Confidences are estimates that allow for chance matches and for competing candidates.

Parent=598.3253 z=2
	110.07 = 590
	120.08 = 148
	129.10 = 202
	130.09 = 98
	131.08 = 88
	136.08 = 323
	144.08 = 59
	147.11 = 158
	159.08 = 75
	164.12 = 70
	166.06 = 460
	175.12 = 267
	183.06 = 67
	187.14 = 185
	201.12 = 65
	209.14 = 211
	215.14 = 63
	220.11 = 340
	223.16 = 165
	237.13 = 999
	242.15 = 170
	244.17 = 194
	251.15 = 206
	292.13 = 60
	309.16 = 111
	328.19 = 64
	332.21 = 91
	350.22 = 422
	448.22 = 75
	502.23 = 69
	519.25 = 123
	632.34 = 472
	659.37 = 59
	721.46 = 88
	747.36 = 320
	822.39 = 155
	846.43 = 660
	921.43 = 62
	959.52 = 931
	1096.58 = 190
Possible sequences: {"VHLVDLAGSER": 0.99}
Elemental formula: C51H86N16O17 | Monoisotopic mass: 1194.6357 Da | Precursor mass error: +0.3 ppm | Intensity explained: 66% | Observed mass: 1194.636 Da | Order not fixed by the main ion series: G8-E10
Fragment matches: {"110.07": "Imm-H", "175.12": "y1", "209.14": "a2", "223.16": "int HL-CO", "237.13": "b2", "242.15": "int LAG", "251.15": "int HL", "328.19": "int LVD", "332.21": "b3-H2O", "350.22": "b3", "448.22": "y4", "502.23": "y5-NH3", "519.25": "y5", "632.34": "y6", "747.36": "y7", "846.43": "y8", "959.52": "y9", "1096.58": "y10"}

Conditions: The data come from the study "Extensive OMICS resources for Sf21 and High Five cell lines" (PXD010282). The study's record names Spodoptera frugiperda and Trichoplusia ni. The sample: strain: Sf21; material: cells; extract: tryptic peptides, high pH reversed-phase prefractionated; method: MaxQuant Andromeda peak list, HCD FTMS. Proteolysis was carried out with trypsin. Where isotope peaks gave a fragment's charge, it was converted to its singly charged m/z.